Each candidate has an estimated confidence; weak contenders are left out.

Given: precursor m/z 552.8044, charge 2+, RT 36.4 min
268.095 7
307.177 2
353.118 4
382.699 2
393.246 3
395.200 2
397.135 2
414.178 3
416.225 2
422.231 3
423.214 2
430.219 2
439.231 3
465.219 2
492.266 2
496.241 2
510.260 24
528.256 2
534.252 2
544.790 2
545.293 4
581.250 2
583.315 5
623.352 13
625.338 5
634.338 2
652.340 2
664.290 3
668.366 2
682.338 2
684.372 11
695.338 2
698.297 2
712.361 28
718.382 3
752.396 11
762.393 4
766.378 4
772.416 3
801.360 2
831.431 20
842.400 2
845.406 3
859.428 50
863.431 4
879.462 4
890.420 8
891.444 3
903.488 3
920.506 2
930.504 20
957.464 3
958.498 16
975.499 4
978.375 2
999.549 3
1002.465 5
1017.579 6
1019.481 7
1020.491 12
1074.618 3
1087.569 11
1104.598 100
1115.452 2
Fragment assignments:
* 393.246 = y3
* 430.219 = b7++
* 583.315 = b5
* 695.338 = b6-NH3
* 712.361 = b6
* 831.431 = a7
* 842.400 = b7-NH3
* 859.428 = b7
* 903.488 = y7-NH3
* 920.506 = y7
* 930.504 = a8
* 958.498 = b8
* 999.549 = y8-H2O
* 1017.579 = y8
* 1104.598 = p
Proposed sequence: SPLREEFVK
ID confidence: almost certain
Alternatives: none found
Molecular formula: C50H81N13O15 | Calculated monoisotopic mass: 1103.5975 Da | Precursor error: -3.0 ppm | Bond coverage: 6 of 8 | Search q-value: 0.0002 | Protein: Transmembrane protease serine 11E (TMPRSS11E, Q9UL52) | Position in protein: 94-102 | Observed mass: 1103.594 Da

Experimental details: In terms of species, the sample is from Homo sapiens. The proteins were cleaved with trypsin. These spectra were measured on timsTOF Pro 2.